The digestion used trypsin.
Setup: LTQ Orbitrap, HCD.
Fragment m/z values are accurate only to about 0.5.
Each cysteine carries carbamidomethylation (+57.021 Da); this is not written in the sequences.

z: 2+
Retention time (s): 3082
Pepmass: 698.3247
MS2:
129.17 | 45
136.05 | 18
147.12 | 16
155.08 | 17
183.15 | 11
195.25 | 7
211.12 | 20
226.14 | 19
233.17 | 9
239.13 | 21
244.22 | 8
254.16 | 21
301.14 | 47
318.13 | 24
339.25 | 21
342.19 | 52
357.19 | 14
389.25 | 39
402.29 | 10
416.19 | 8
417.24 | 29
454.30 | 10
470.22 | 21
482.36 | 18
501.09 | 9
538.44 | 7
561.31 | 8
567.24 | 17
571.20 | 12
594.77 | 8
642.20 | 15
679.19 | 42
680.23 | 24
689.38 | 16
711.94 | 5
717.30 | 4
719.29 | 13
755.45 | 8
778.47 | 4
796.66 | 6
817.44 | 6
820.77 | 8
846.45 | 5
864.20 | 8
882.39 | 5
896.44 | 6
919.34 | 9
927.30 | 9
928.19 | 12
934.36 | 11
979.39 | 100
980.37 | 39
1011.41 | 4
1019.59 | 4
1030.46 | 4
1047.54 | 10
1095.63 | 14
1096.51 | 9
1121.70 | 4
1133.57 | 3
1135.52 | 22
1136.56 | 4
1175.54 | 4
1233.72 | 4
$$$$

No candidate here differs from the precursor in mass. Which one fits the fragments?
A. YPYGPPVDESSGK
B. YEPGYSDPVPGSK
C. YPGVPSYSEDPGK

Choice C, YPGVPSYSEDPGK. Matching b and y ions: 2 for A, 1 for B and 9 for C.

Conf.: very high, 98%
Fragment assignments:
979.39 → y9+
301.14 → y3+
129.17 → y1-H2O+
389.25 → a4+ or y7-H2O++
417.24 → b4+
318.13 → b3+
1135.52 → y11+
689.38 → precursor-H2O++
147.12 → y1+
233.17 → a2+
416.19 → y4+
882.39 → y8+
1136.56 → y11+ M+1